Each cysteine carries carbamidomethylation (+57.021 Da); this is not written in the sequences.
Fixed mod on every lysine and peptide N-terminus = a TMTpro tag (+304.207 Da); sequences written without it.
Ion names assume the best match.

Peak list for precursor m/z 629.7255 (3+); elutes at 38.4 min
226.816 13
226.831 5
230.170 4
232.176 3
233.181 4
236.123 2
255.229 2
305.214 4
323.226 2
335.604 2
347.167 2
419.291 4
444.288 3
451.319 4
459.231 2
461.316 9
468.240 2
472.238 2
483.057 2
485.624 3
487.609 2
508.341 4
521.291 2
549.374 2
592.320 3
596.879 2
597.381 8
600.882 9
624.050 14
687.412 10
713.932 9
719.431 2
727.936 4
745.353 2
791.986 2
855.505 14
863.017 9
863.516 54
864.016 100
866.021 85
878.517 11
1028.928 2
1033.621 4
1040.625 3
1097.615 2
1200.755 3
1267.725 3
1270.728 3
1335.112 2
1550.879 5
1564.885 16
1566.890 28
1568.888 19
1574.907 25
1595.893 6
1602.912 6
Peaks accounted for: intact tag = 305.214, y_1 = 451.319, b_1 = 461.316, y_2 = 508.341, y_5++ = 600.882, prec-NH3+++ = 624.050, b_3 = 687.412, y_7++ = 713.932, y_5 = 1200.755
Call: RPEPYKGK
How sure: strong, 90%
Modifications: only the fixed ones
Elemental formula: C68[13C]21H146N16[15N]6O21
Calculated mass: 1886.1560 Da
Bond coverage: 4 of 7
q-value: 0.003
Measured neutral mass: 1886.155 Da

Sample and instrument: The peptides result from digestion with trypsin. Recorded on Orbitrap Fusion Lumos.